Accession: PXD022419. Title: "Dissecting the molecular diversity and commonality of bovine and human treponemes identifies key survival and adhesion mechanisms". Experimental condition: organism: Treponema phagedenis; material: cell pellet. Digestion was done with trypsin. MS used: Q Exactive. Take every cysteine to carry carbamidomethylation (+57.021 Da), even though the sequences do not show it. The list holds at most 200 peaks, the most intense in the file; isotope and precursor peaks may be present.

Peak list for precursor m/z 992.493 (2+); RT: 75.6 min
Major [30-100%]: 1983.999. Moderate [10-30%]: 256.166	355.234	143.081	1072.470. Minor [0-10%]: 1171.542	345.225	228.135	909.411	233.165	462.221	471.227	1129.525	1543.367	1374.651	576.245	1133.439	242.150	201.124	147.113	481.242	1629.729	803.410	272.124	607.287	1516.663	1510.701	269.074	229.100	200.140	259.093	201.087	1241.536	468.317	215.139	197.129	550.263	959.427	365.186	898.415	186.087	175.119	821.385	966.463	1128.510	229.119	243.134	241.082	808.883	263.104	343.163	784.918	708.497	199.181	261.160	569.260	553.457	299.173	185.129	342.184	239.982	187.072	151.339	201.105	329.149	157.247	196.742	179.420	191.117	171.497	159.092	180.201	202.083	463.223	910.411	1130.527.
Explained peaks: 147.113 is y1 | 365.186 is y3 | 550.263 is y5 | 607.287 is y6 | 909.411 is y9 | 1072.470 is y10 | 1171.542 is y11 | 1516.663 is y14 | 1629.729 is y15 | 143.081 is b1 | 256.166 is b2 | 355.234 is b3 | 468.317 is b4 | 910.411 is y9 M+1
Putative peptide: (carb)-VLVLDTEVYSNTGGQMSK, probability 0.90
Chemical formula: C84H138N22O31S
Matched intensity: 29%
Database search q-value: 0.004
Neutral mass: 1982.971 Da
Stretches of unproven order: D5-E7, S10-T12, G14-Q15, M16-S17